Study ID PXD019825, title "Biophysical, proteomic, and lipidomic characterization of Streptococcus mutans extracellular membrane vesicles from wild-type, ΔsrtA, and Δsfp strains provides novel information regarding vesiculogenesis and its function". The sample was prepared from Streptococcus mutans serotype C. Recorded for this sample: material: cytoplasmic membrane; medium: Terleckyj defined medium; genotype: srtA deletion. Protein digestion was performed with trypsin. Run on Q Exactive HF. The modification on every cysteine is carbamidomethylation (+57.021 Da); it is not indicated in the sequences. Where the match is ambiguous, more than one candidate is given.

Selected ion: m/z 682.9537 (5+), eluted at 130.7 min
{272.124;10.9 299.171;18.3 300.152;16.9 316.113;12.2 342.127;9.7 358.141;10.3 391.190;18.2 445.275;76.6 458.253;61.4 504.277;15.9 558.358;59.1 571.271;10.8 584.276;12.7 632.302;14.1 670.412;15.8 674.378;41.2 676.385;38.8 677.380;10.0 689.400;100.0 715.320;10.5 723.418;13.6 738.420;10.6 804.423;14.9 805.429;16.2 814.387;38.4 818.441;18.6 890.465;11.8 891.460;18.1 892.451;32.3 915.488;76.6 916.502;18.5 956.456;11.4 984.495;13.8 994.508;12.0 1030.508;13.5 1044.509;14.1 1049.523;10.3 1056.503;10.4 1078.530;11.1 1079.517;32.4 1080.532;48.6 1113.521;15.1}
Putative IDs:
  QKAVDTLGEEAAAVFDAHLMVLADPEMIGQIK: 0.60
  anything else: 0.40
Measured neutral mass: 3409.732 Da
Peaks accounted for: 272.124 -> internal EAA, 299.171 -> internal IGQ, 300.152 -> internal LGE, 316.113 -> internal GEE, 342.127 -> internal DPE, 358.141 -> internal PEM, 445.275 -> y4, 458.253 -> y8++, 558.358 -> y5, 689.400 -> y6, 738.420 -> b7-H2O, 814.387 -> b16-H2O++, 818.441 -> y7, 915.488 -> y8, 1030.508 -> y9, 1049.523 -> b20++
Probably co-isolated: VLNGLGIAIISTSEGLLTDR [z=3] - 391.190 -> y3, 504.277 -> y4, 674.378 -> y6, 1078.530 -> y10